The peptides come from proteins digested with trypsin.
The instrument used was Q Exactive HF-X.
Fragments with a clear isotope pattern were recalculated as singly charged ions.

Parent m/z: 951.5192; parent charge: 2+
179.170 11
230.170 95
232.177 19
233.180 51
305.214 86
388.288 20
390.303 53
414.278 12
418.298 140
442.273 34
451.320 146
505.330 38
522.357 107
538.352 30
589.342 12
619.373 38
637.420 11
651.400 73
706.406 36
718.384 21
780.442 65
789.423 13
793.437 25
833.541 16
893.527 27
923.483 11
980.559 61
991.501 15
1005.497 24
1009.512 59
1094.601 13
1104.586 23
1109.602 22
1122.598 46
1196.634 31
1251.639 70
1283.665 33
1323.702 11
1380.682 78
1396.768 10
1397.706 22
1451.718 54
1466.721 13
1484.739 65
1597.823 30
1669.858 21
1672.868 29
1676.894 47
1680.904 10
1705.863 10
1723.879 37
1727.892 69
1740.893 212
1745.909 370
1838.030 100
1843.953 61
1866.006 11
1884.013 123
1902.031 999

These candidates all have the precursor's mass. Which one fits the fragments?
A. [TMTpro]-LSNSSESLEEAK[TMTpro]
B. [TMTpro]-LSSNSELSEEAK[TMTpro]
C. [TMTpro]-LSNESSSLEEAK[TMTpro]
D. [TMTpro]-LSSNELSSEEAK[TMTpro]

Pick A, [TMTpro]-LSNSSESLEEAK[TMTpro]. Count the b and y ions that match: 21 for A, 17 for B, 17 for C and 14 for D.

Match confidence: very high
Fragment matches: {"451.320": "y(1)", "522.357": "y(2)", "651.400": "y(3)", "780.442": "y(4)", "893.527": "y(5)", "980.559": "y(6)", "1109.602": "y(7)", "1196.634": "y(8)", "1283.665": "y(9)", "1397.706": "y(10)", "1484.739": "y(11)", "418.298": "b(1)", "505.330": "b(2)", "619.373": "b(3)", "706.406": "b(4)", "793.437": "b(5)", "1009.512": "b(7)", "1122.598": "b(8)", "1251.639": "b(9)", "1380.682": "b(10)", "1451.718": "b(11)", "1466.721": "y(11)-H2O", "991.501": "b(7)-H2O", "1104.586": "b(8)-H2O", "390.303": "a(1)", "1094.601": "a(8)", "1902.031": "parent", "305.214": "whole tag"}